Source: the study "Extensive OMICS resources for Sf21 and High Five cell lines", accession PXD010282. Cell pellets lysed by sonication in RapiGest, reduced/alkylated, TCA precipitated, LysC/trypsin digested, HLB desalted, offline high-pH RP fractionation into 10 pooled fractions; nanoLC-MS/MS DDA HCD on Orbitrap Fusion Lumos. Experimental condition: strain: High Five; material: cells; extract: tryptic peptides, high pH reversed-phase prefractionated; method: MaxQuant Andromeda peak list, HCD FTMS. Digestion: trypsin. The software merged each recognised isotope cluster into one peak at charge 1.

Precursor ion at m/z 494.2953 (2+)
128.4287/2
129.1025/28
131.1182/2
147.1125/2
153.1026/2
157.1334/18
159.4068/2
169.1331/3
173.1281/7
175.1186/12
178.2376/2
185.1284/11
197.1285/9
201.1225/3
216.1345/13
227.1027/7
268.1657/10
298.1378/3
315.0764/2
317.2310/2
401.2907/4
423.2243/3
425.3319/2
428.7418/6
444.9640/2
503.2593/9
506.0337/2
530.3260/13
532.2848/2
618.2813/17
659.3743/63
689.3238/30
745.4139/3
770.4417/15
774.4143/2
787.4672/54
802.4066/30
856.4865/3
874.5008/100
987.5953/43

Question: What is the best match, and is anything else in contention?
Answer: ISKEELLR (confidence 0.99)

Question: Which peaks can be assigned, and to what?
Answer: 173.1281 -> a2, 175.1186 -> y1, 201.1225 -> b2, 216.1345 -> int(SK), 401.2907 -> y3, 428.7418 -> y7-H2O 2+, 530.3260 -> y4, 659.3743 -> y5, 770.4417 -> y6-NH3, 787.4672 -> y6, 856.4865 -> y7-H2O, 874.5008 -> y7

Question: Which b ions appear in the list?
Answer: b2.

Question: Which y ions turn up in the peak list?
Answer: y1, y3, y4, y5, y6 and y7.

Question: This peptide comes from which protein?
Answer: D-3-phosphoglycerate dehydrogenase (LOC113496177, A0A7E5VS83, Trichoplusia ni), residues 35 to 42.